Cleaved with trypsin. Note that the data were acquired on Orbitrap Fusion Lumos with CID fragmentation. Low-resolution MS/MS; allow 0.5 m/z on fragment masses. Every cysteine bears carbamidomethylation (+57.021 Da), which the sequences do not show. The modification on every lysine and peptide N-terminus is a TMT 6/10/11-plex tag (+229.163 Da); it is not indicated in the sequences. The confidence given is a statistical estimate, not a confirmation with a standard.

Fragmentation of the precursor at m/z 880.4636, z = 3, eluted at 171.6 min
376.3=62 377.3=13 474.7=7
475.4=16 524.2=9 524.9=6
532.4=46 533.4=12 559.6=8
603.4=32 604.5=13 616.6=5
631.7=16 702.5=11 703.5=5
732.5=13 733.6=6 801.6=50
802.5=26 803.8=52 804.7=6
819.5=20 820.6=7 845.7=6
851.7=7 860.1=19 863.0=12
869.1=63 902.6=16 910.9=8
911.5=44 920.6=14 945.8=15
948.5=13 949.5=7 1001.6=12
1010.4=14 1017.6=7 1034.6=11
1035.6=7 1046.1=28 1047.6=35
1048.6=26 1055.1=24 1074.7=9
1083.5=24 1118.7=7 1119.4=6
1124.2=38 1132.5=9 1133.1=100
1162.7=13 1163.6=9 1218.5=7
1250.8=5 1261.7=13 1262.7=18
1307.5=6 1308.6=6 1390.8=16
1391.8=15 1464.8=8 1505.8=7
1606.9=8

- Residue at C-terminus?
  Residue: lysine (K).

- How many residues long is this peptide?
  21 residues in total.

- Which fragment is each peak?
  376.3 y_1, 475.4 y_2, 532.4 y_3, 603.4 y_4, 732.5 y_5, 819.5 y_6, 920.6 y_7, 1034.6 y_8, 702.5 b_5, 801.6 b_6, 948.5 b_7, 1047.6 b_8, 1162.7 b_9, 1261.7 b_10, 631.7 b_10 2+, 1390.8 b_11, 803.8 b_13 2+, 1132.5 b_20 2+, 1118.7 y_9-NH3, 616.6 y_10-H2O 2+, 945.8 b_16-H2O 2+, 377.3 y_1 iso1, 533.4 y_3 iso1, 604.5 y_4 iso1, 703.5 b_5 iso1, 733.6 y_5 iso1, 820.6 y_6 iso1, 949.5 b_7 iso1, 1035.6 y_8 iso1, 1048.6 b_8 iso1, 1163.6 b_9 iso1, 1391.8 b_11 iso1

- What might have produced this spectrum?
  GGNMLVFVDVENTNTSEAGVK, probability 99%

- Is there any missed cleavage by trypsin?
  No.

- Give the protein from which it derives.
  Trafficking protein particle complex subunit 8 (TRAPPC8, Q9Y2L5), residues 1098 to 1118.

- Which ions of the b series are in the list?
  b5, b6, b7, b8, b9, b10, b11, b13 and b20.

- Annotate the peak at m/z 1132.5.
  The peak at m/z 1132.5 is b_20 2+: the first 20 residues (GGNMLVFVDVENTNTSEAGV), charge 2+.